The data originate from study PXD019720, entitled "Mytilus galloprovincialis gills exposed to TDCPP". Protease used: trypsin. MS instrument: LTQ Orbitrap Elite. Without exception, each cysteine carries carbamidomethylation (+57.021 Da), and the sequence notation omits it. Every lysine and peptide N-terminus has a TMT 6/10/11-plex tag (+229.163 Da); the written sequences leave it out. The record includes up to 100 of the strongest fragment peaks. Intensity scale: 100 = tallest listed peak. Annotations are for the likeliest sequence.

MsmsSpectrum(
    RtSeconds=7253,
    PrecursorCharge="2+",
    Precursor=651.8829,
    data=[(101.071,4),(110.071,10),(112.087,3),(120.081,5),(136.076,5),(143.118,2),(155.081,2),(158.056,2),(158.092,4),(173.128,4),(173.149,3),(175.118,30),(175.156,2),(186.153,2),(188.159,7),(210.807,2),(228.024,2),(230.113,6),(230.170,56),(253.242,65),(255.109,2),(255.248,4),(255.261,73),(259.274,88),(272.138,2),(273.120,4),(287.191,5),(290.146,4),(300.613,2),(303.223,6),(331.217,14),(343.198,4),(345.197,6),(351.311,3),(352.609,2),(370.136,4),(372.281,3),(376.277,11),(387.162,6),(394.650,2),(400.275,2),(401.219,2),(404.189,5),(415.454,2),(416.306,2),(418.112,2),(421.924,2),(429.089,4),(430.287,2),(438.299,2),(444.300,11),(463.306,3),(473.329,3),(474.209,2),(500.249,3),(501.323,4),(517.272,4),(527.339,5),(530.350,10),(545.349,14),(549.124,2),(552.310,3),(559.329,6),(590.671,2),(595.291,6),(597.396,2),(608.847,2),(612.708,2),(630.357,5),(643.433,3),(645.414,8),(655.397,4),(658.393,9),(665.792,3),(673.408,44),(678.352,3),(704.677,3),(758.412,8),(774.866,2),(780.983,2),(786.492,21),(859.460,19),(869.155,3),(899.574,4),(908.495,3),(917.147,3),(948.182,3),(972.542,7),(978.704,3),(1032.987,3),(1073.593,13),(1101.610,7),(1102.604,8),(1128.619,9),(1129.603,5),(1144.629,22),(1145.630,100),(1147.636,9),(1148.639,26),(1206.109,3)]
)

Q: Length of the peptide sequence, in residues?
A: It contains 9 residues.

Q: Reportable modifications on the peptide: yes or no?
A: No, none.

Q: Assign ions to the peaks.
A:
* 175.118 = y1 +R
* 290.146 = y2 +D
* 404.189 = y3 +N
* 517.272 = y4 +L
* 630.357 = y5 +I
* 758.412 = y6 +Q
* 859.460 = y7 +T
* 972.542 = y8 +I
* 331.217 = b1 +T
* 444.300 = b2 +I
* 545.349 = b3 +T
* 673.408 = b4 +Q
* 786.492 = b5 +I
* 899.574 = b6 +L
* 158.092 = y1-NH3
* 272.138 = y2-H2O
* 273.120 = y2-NH3
* 387.162 = y3-NH3
* 500.249 = y4-NH3
* 527.339 = b3-H2O
* 655.397 = b4-H2O
* 303.223 = a1
* 416.306 = a2
* 645.414 = a4
* 343.198 = int(ITQ)
* 101.071 = imm(Q)
* 112.087 = imm(R-NH3)
* 230.170 = cleaved tag

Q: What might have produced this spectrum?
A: TITQILNDR (very strong)